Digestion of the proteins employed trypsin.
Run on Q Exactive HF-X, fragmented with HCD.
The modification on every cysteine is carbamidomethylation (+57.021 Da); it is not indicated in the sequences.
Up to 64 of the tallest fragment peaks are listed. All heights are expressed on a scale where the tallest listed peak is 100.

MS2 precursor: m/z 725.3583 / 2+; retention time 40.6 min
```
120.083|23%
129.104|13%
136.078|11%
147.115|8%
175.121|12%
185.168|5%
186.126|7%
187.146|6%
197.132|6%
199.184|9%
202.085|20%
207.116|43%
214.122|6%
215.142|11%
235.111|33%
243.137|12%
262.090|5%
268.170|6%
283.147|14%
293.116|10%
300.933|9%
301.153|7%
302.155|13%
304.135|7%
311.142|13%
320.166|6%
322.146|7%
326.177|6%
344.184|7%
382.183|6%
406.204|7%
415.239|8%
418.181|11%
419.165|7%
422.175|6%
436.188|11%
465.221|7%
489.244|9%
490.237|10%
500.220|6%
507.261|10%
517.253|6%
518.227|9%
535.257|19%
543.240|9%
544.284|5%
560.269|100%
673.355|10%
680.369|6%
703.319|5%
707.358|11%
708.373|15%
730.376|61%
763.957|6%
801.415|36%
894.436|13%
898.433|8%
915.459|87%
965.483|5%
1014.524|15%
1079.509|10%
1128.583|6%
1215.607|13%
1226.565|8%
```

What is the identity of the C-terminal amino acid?
Arginine, i.e. R.

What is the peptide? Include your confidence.
SFSNVNAGLPCGAR [near certain, 99%]

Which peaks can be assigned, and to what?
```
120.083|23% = imm. F
129.104|13% = ?
136.078|11% = ?
147.115|8% = ?
175.121|12% = y1
185.168|5% = ?
186.126|7% = internal-NV-CO
187.146|6% = ?
197.132|6% = ?
199.184|9% = ?
202.085|20% = internal-SN
207.116|43% = a2
214.122|6% = internal-NV
215.142|11% = ?
235.111|33% = b2
243.137|12% = ?
262.090|5% = ?
268.170|6% = internal-GLP
283.147|14% = ?
293.116|10% = ?
300.933|9% = ?
301.153|7% = internal-SNV
302.155|13% = ?
304.135|7% = b3-H2O
311.142|13% = ?
320.166|6% = ?
322.146|7% = b3
326.177|6% = ?
344.184|7% = ?
382.183|6% = ?
406.204|7% = ?
415.239|8% = ?
418.181|11% = b4-H2O
419.165|7% = b4-NH3
422.175|6% = ?
436.188|11% = b4
465.221|7% = ?
489.244|9% = ?
490.237|10% = ?
500.220|6% = ?
507.261|10% = a5
517.253|6% = ?
518.227|9% = b5-NH3
535.257|19% = b5
543.240|9% = y5-NH3
544.284|5% = ?
560.269|100% = y5
673.355|10% = y6
680.369|6% = ?
703.319|5% = b7-NH3
707.358|11% = ?
708.373|15% = ?
730.376|61% = y7
763.957|6% = ?
801.415|36% = y8
894.436|13% = ?
898.433|8% = y9-NH3
915.459|87% = y9
965.483|5% = ?
1014.524|15% = y10
1079.509|10% = ?
1128.583|6% = y11
1215.607|13% = y12
1226.565|8% = ?
```

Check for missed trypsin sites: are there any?
Missed sites: 0.

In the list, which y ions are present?
y1, y5, y6, y7, y8, y9, y10, y11 and y12.

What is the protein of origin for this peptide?
Glycerol dehydrogenase (MX635_09215, A0AAW8RED7, Carnobacterium divergens), residues 183 to 196; it is shared, with other genes numbering 1.

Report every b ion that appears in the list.
b2, b3, b4 and b5.